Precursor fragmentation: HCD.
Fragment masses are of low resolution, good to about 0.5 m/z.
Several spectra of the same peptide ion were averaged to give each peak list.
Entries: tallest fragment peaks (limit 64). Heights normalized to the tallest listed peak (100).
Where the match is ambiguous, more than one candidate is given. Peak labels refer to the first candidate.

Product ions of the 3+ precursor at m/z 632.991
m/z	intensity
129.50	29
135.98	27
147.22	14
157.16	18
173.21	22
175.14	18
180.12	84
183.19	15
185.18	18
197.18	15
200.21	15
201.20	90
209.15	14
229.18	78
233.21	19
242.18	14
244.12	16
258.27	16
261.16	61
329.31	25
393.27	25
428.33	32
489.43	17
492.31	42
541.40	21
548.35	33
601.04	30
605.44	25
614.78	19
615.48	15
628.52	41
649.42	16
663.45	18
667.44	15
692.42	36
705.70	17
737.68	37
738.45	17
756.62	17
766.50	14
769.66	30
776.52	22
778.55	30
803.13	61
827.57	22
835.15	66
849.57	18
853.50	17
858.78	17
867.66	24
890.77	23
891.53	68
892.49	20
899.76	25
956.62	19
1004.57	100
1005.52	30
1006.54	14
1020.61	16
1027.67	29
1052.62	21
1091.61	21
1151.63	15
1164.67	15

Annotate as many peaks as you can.
157.16 y1-18, 175.14 y1, 197.18 y3(2+), 201.20 a2, 229.18 b2, 393.27 y3, 492.31 y4, 605.44 y5, 614.78 y11(2+), 692.42 y6, 778.55 y14(2+), 835.15 y15(2+), 891.53 y8, 892.49 y8 isotope, 899.76 y16(2+), 1020.61 y9, 1091.61 y10

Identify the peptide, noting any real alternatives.
VELQQAHAEAQSLVAM[Oxidation]R (very strong, 99%)

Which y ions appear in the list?
y1, y3, y4, y5, y6, y8, y9, y10, y11, y14, y15 and y16.

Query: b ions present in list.
b2.

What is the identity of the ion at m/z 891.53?
For m/z 891.53, the assignment is y8: the last 8 residues (AQSLVAMR), charge 1+.